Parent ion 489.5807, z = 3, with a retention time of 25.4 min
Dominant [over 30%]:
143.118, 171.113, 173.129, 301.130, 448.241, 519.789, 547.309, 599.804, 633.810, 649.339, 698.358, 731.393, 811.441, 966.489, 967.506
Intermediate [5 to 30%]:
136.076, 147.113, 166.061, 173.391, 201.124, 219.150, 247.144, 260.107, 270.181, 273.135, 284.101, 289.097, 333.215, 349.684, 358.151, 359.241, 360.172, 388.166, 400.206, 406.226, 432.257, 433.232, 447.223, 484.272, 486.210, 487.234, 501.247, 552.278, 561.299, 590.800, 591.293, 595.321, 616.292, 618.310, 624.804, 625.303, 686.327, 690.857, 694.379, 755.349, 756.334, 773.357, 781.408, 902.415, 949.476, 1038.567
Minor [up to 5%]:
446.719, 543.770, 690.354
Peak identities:
mz,ion
136.076,immonium Y
147.113,y1
173.129,a2
201.124,b2
333.215,y3
358.151,internal YHG
448.241,y4
486.210,internal YHGQ
501.247,b4
543.770,y10-NH3++
547.309,y5
552.278,y10++
624.804,y11-H2O++
625.303,y11-NH3++
633.810,y11++
686.327,b6
690.354,y12++
690.857,y12++ isotope
694.379,y6
755.349,b7-H2O
756.334,b7-NH3
773.357,b7
781.408,y7
902.415,b8-H2O
966.489,y9
Rank 1: SIYHGQSFVDSVK (confidence 99%)
Modifications: none | Precursor mass error: +0.1 ppm | Share of listed intensity explained: 38% | Taxon: Ferrimicrobium acidiphilum

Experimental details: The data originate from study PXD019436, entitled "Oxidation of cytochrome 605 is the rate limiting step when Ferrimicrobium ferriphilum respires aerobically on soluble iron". In terms of species, the sample is from Ferrimicrobium acidiphilum DSM 19497. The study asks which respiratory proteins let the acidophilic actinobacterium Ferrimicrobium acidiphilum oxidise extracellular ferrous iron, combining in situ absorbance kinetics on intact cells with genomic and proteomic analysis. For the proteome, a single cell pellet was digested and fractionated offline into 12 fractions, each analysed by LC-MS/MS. Recorded for this sample: run type: fraction series; strain: DSM 19497; material: cells; fraction: basic reverse phase fraction 09. Peptides were produced with trypsin as the protease. The peptide ions were fragmented by HCD; the mass spectrometer was Orbitrap Fusion.